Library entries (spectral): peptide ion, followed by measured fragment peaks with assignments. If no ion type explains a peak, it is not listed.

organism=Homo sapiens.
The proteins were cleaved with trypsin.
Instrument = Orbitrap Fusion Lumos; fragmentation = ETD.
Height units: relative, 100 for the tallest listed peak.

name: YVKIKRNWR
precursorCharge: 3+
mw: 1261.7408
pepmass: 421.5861
M/Z | Abund | label
----- | ----- | -----
159.100 | 92.1 | z1
175.119 | 28.3 | y1
345.179 | 87.5 | z2
459.222 | 92.1 | z3
492.802 | 41.9 | z7(2+)
521.345 | 20.8 | c4
649.439 | 52.2 | c5
805.540 | 87.6 | c6
919.583 | 100.0 | c7
985.602 | 38.5 | z7+H
1105.662 | 88.6 | c8
Match probability: 99%

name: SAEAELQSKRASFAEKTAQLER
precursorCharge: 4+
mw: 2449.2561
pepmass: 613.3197
M/Z | Abund | label
----- | ----- | -----
159.100 | 38.5 | z1
175.119 | 9.0 | y1
288.142 | 17.9 | z2
401.227 | 53.8 | z3
529.284 | 17.6 | z4
594.820 | 16.8 | c11(2+)
600.322 | 17.6 | z5
638.336 | 100.0 | c12(2+)
701.370 | 43.1 | z6
711.870 | 23.3 | c13(2+)
747.392 | 16.0 | c14(2+)
829.465 | 39.7 | z7
875.958 | 36.5 | c16(2+)
958.507 | 22.7 | z8
961.496 | 19.0 | c9
962.500 | 22.0 | c9 M+1
1026.029 | 35.8 | c19(2+)
1026.529 | 57.1 | c19(2+) M+1
1029.544 | 13.3 | z9
1082.570 | 15.4 | c20(2+)
1147.092 | 45.4 | c21(2+)
1176.610 | 60.5 | z10
1263.647 | 11.1 | z11
1275.668 | 16.0 | c12
1276.668 | 18.8 | c12 M+1
Match probability: 99%

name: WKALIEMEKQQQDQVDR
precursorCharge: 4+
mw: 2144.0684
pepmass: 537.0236
M/Z | Abund | label
----- | ----- | -----
159.100 | 68.2 | z1
175.119 | 5.7 | y1
204.113 | 8.6 | c1
274.127 | 22.7 | z2
290.146 | 10.3 | y2
332.208 | 67.9 | c2
373.196 | 11.5 | z3
389.214 | 9.7 | y3
403.245 | 44.6 | c3
501.254 | 62.8 | z4
516.329 | 11.3 | c4
517.273 | 6.5 | y4
564.779 | 69.8 | z9(2+)
573.820 | 35.1 | c9(2+)
616.281 | 54.6 | z5
629.301 | 37.8 | z10(2+)
629.413 | 26.4 | c5
632.299 | 24.2 | y5
637.850 | 42.1 | c10(2+)
694.821 | 79.4 | z11(2+)
744.339 | 52.6 | z6
758.455 | 75.4 | c6
759.341 | 26.4 | z12(2+)
765.908 | 52.0 | c12(2+)
815.885 | 11.4 | z13(2+)
823.422 | 73.8 | c13(2+)
872.395 | 28.2 | z7
872.429 | 22.4 | z14(2+)
872.927 | 38.5 | z14(2+) M+1
887.451 | 14.3 | c14(2+)
888.415 | 8.8 | y7
889.496 | 37.3 | c7
907.944 | 42.2 | z15(2+)
908.446 | 59.0 | z15(2+) M+1
936.986 | 9.3 | c15(2+)
937.487 | 16.8 | c15(2+) M+1
971.992 | 10.5 | z16(2+)
972.493 | 17.0 | z16(2+) M+1
994.499 | 58.4 | c16(2+)
995.000 | 100.0 | c16(2+) M+1
1000.456 | 32.5 | z8
1016.477 | 9.0 | y8
1018.539 | 55.4 | c8
1128.551 | 5.2 | z9
1129.558 | 26.6 | z9+H
1146.635 | 4.6 | c9
1258.602 | 17.8 | z10+H
1389.640 | 20.2 | z11+H
1402.750 | 5.5 | c11
1403.755 | 5.6 | c11 M+1
1404.759 | 7.9 | c11 M+2
1518.682 | 14.2 | z12+H
1744.850 | 8.0 | z14+H
1745.854 | 12.6 | z14+H M+1
1815.881 | 11.8 | z15+H
Match probability: 99%

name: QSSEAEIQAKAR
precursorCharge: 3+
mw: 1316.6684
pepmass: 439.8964
M/Z | Abund | label
----- | ----- | -----
159.100 | 39.9 | z1
230.137 | 39.2 | z2
233.124 | 19.6 | c2
320.156 | 100.0 | c3
358.232 | 82.6 | z3
429.269 | 41.1 | z4
445.288 | 11.3 | y4
449.199 | 44.9 | c4
500.271 | 9.3 | z9(2+)
520.236 | 65.3 | c5
543.786 | 16.1 | z10(2+)
557.328 | 58.2 | z5
670.412 | 64.7 | z6
762.362 | 54.3 | c7
799.454 | 55.2 | z7
870.491 | 57.8 | z8
890.421 | 39.0 | c8
961.457 | 63.4 | c9
999.533 | 91.8 | z9
1015.556 | 10.4 | y9
1086.565 | 43.4 | z10
1089.551 | 32.0 | c10
1160.588 | 38.9 | c11
Match probability: 99%